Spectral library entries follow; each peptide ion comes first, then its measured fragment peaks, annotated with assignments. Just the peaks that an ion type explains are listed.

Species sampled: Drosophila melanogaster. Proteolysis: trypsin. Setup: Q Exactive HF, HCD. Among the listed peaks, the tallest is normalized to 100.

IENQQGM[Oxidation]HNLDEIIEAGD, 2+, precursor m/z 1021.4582
(183.08 13) (int(EA-H2O))
(191.07 33) (y2)
(201.09 8) (int(EA))
(215.14 16) (a2)
(243.11 11) (int(NQ))
(243.13 44) (b2)
(262.10 20) (y3)
(314.17 14) (int(IEA))
(373.14 13) (y4-H2O)
(391.15 15) (y4)
(485.24 11) (b4)
(486.22 8) (y5-H2O)
(504.23 17) (y5)
(648.78 39) (b11 2+)
(704.31 12) (b12-H2O 2+)
(704.80 34) (b12-NH3 2+)
(713.31 100) (b12 2+)
(761.34 12) (b13-NH3 2+)
(769.85 55) (b13 2+)
(779.35 10) (y14 2+)
(1068.47 20) (b9)
(1181.55 21) (b10)
(1232.58 12) (b11-CH4SO)
(1296.56 27) (b11)
(1361.61 27) (b12-CH4SO)
(1425.61 66) (b12)
(1538.70 64) (b13)
(1539.69 34) (y14-H2O)
(1651.77 27) (b14)
Certainty: 98%

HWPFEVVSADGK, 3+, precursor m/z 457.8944
(102.06 18) (immonium E)
(110.07 18) (immonium H)
(120.08 27) (immonium F)
(129.10 20) (y1-H2O)
(130.09 6) (y1-NH3)
(131.08 6) (int(SA-CO))
(147.11 15) (y1)
(159.08 10) (int(SA))
(186.12 10) (y2-H2O)
(187.11 4) (y2-NH3)
(204.13 37) (y2)
(245.13 4) (int(PF))
(296.15 36) (a2)
(301.15 5) (y3-H2O)
(319.16 33) (y3)
(324.15 93) (b2)
(374.17 7) (int(PFE))
(390.20 17) (y4)
(421.20 11) (b3)
(473.24 5) (int(PFEV))
(477.23 100) (y5)
(568.27 31) (b4)
(576.30 57) (y6)
(669.32 7) (a5)
(675.37 16) (y7)
(697.31 60) (b5)
(768.39 5) (a6)
(796.38 24) (b6)
Certainty: 99%

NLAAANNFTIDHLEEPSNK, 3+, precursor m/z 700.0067
(147.11 8) (y1)
(157.13 16) (int(LA-CO))
(185.13 9) (int(LA))
(200.14 100) (a2)
(211.11 10) (b2-NH3)
(228.13 54) (b2)
(261.16 15) (y2)
(299.14 8) (int(PSN))
(299.17 27) (b3)
(348.19 7) (y3)
(370.21 10) (b4)
(445.24 51) (y4)
(574.28 11) (y5)
(703.32 15) (y6)
(816.40 9) (b8)
(829.39 9) (y14 2+)
(856.41 8) (y15-NH3 2+)
(864.91 17) (y15 2+)
(875.94 13) (b16 2+)
(900.43 23) (y16 2+)
(927.45 12) (y17-NH3 2+)
(935.95 21) (y17 2+)
(953.47 15) (y8)
(1068.49 36) (y9)
(1181.58 14) (y10)
(1264.60 7) (b12-H2O)
(1282.63 27) (b12)
(1429.69 15) (y12)
Certainty: 90%